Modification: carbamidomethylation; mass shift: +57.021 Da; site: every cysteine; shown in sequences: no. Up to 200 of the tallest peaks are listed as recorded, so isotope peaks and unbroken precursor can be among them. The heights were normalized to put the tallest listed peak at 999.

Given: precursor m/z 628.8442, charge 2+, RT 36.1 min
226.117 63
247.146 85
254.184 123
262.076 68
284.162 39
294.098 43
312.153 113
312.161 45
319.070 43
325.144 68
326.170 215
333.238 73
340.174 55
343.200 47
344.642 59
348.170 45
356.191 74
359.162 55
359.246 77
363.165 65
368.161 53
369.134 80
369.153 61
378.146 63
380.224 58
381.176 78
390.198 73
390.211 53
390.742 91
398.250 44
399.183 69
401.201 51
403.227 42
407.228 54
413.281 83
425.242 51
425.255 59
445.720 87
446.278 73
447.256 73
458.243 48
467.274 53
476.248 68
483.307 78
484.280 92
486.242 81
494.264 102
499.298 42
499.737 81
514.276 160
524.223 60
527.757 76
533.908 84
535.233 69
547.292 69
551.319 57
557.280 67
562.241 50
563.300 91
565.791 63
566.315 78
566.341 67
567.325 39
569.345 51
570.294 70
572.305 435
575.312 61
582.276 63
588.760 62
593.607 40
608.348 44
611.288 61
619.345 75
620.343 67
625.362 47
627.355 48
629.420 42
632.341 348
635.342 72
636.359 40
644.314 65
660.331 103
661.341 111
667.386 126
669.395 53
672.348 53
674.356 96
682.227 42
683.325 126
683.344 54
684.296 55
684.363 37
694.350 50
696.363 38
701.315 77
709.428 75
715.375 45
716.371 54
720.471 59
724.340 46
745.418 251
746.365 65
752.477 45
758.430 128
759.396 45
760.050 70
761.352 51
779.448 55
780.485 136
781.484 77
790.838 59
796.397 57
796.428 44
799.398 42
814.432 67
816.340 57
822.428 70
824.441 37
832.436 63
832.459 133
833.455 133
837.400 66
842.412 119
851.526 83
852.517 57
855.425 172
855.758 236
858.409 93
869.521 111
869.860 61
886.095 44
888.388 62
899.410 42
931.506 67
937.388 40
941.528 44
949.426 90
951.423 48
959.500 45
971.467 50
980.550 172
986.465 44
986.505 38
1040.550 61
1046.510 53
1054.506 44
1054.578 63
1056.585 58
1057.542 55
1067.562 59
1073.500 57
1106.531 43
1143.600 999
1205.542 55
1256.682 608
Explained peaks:
| m/z | ion |
|---|---|
| 359.25 | y3 +IAR |
| 446.28 | y4 +S |
| 575.31 | y5 +E |
| 632.34 | y6 +G |
| 745.42 | y7 +I |
| 832.46 | y8 +S |
| 931.51 | y9 +V |
| 1143.60 | y11 +PD |
| 572.31 | y11 2+ |
| 326.17 | b3 +LPD |
| 425.24 | b4 +V |
| 625.36 | b6 +SI |
| 814.43 | y8-H2O |
| 563.30 | y11-H2O 2+ |
| 407.23 | b4-H2O |
| 494.26 | b5-H2O |
| 1256.68 | prec |
| 401.20 | internal ESIA |
| 833.46 | y8 M+1 |
Leading candidate: LPDVSIGESIAR (prob. 0.99)
Modified residues: none; Monoisotopic mass: 1255.6772 Da; Error: -2.7 ppm; Intensity explained: 30%; Cleavages seen: 8 of 11; Taxon: Caulobacter vibrioides; Precursor neutral mass: 1255.674 Da; Order taken from the database: P2-D3, I10-R12
Likely co-fragmented peptide: ALRPQTLAEFVGQEQAK, charge 3, m/z 629.34; its peaks: b5 566.34, y6 660.33, b6 667.39, y7 759.40, b9 980.55

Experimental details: Source species: Caulobacter vibrioides NA1000. The study examines how Caulobacter vibrioides delivers copper to its aa3-type and cbb3-type cytochrome c oxidases, including the roles of the FixI ATPase, the PccA chaperone, CtaG and the outer membrane receptor TccA. Label-free proteomics compared whole-cell proteomes of wild type and Cu-trafficking or oxidase mutants, and of cells grown aerobically or microaerobically in PYE medium. Sample details: strain: NA1000; material: whole cells. Digestion enzyme: trypsin. The measurements were made on timsTOF Pro.